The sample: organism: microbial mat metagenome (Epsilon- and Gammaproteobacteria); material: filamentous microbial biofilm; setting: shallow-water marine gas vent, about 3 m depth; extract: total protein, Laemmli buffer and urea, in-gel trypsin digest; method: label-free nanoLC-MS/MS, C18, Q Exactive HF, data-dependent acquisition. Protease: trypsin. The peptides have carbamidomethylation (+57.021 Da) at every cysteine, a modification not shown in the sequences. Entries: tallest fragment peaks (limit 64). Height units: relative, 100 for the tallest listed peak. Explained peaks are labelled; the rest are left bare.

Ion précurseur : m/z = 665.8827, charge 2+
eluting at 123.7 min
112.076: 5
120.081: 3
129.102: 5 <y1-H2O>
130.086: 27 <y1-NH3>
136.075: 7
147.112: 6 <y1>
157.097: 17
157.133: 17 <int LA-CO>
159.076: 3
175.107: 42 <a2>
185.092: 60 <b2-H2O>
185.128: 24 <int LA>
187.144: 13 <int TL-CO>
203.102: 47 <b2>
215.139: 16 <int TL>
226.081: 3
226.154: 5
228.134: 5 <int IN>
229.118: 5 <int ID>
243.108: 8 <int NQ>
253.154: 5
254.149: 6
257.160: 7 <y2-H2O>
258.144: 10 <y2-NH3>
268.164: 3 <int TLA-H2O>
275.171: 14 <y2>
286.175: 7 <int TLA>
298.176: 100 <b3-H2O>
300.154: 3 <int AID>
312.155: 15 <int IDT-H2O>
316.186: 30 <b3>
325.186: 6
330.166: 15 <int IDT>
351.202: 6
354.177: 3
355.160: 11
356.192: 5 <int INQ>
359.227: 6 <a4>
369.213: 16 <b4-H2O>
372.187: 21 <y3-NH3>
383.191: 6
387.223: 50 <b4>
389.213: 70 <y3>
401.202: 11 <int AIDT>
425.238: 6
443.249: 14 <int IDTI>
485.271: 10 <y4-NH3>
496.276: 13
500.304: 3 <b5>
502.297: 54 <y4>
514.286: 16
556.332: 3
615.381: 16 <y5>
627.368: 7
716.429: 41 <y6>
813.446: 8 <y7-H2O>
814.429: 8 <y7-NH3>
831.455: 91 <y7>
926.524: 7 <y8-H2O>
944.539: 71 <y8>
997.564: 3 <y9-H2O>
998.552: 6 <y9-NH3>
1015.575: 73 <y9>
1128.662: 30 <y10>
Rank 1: TTLAIDTIINQK
Match probability: 0.80
Runners-up: TTIAIDTILNQK (prob. 0.15)
These differ only by I and L, which have the same mass.